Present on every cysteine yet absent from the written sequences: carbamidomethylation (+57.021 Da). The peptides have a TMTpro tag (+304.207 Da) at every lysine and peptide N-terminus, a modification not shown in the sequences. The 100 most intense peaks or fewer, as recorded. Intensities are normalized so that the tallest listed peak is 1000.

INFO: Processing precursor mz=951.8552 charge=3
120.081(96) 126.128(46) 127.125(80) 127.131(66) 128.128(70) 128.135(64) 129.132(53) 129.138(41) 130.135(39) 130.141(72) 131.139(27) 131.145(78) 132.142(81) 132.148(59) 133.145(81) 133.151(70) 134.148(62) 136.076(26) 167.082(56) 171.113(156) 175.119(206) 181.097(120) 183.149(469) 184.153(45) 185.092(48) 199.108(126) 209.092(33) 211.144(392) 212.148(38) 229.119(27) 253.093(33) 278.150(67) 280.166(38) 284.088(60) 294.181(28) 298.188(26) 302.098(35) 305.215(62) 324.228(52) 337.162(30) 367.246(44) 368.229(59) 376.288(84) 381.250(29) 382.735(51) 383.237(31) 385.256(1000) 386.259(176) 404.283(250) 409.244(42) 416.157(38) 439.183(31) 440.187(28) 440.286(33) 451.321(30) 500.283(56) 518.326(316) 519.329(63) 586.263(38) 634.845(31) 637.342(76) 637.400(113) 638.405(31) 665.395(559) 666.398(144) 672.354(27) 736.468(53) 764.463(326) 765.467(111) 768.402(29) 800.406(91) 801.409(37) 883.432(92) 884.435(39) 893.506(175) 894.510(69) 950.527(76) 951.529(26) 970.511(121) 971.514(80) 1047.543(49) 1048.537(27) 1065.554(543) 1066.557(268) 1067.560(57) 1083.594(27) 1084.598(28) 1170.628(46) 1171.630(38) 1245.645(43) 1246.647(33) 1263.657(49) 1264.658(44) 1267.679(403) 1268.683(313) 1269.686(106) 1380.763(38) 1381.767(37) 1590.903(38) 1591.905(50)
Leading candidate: VNFVEGDPTPLLPSLGLYHDPLR 99%
PTMs: only the fixed ones | Chemical formula: C126[13C]7H206N30[15N]2O37 | Monoisotopic mass: 2852.5397 Da | Precursor mass error: +1.4 ppm | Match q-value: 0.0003 | From protein: Potassium voltage-gated channel subfamily B member 1 (Kcnb1, P15387) | Residues: 673-695 | Order not fixed by the main ion series: G6-D7, P8-T9, P10-L11, G16-L17, P21-L22
Ions assigned: imm. F at 120.081; reporter ion at 126.128; reporter ion at 127.125; reporter ion at 127.131; reporter ion at 128.128; reporter ion at 128.135; reporter ion at 129.132; reporter ion at 129.138; reporter ion at 130.135; reporter ion at 130.141; reporter ion at 131.139; reporter ion at 131.145; reporter ion at 132.142; reporter ion at 132.148; reporter ion at 133.145; reporter ion at 133.151; reporter ion at 134.148; imm. Y at 136.076; internal PS-H2O at 167.082; internal LG at 171.113; y1 at 175.119; internal PT-H2O at 181.097; internal PL-CO at 183.149; internal PL-CO 13C at 184.153; internal PS at 185.092; internal PT at 199.108; internal PL at 211.144; internal PL 13C at 212.148; internal VE at 229.119; internal HD at 253.093; internal EGD-H2O at 284.088; internal EGD at 302.098; tag ion at 305.215; internal PLL at 324.228; y3-H2O at 367.246; y3-NH3 at 368.229; a1 at 376.288; y3 at 385.256; y3 13C at 386.259; b1 at 404.283; internal PTPL at 409.244; internal YHD at 416.157; y4 at 500.283; b2 at 518.326; b2 13C at 519.329; y5 at 637.342; a3 at 637.400; a3 13C at 638.405; b3 at 665.395; b3 13C at 666.398; a4 at 736.468; b4 at 764.463; b4 13C at 765.467; y6 at 800.406; y6 13C at 801.409; b5 at 893.506; b5 13C at 894.510; y8 at 970.511; y8 13C at 971.514; b7-H2O at 1047.543; b7-H2O 13C at 1048.537; b7 at 1065.554; b7 13C at 1066.557; b7 13C2 at 1067.560; y9 at 1083.594; y9 13C at 1084.598; y10 at 1170.628; y10 13C at 1171.630; b9-H2O at 1245.645; b9-H2O 13C at 1246.647; b9 at 1263.657; b9 13C at 1264.658; y11 at 1267.679; y11 13C at 1268.683; y11 13C2 at 1269.686; y12 at 1380.763; y12 13C at 1381.767; y14 at 1590.903; y14 13C at 1591.905

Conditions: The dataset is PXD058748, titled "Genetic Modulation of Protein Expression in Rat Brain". This sample is of Rattus norvegicus origin. The peptides result from digestion with trypsin. Fragmentation was carried out by HCD, with Orbitrap Fusion as the instrument.